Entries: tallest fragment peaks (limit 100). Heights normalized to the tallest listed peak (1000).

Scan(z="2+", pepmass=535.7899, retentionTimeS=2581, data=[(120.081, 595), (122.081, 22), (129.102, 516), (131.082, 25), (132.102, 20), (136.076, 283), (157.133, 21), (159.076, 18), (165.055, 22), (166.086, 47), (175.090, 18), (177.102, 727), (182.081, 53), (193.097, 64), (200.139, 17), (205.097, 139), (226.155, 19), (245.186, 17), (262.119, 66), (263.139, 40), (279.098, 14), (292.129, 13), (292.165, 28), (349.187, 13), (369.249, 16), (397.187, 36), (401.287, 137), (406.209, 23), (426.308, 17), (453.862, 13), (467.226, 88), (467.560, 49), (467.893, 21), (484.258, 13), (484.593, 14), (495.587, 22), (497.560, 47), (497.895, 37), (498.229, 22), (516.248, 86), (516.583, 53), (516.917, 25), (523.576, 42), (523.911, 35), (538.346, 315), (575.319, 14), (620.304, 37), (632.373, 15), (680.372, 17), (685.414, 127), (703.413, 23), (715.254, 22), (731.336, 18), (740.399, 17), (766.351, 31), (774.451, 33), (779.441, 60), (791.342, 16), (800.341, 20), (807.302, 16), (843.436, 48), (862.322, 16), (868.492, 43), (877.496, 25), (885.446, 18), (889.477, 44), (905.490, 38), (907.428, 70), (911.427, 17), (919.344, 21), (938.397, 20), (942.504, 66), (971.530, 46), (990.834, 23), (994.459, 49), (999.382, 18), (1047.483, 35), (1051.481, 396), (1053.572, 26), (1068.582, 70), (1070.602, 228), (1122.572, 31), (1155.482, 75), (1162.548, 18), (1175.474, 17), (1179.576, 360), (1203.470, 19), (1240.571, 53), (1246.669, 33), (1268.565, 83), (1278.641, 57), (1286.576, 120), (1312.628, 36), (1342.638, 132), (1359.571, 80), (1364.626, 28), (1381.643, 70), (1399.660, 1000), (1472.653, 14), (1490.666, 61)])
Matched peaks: 120.081 is immonium F | 193.097 is b4-NH3++ | 166.086 is y1+ | 868.492 is y7+ | 905.490 is b8+ | 877.496 is a8+ | 175.090 is a2+ | 740.399 is y6+
Best candidate: MAKAFKEVF
Match confidence: low

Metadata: The study covers Homo sapiens and Human immunodeficiency virus 1. Recorded for this sample: strain: CD4.221-C*12:02; material: B lymphoblastoid cells; treatment: HIV-1 NL4-3 PolV472A infection; genotype: virus Pol V472A mutant; time: 3 days post infection; extract: HLA class I peptides (W6/32 immunoprecipitation); fraction: odd fraction pool. Undigested sample; no protease applied. The experiment used Q Exactive HF as its mass spectrometer.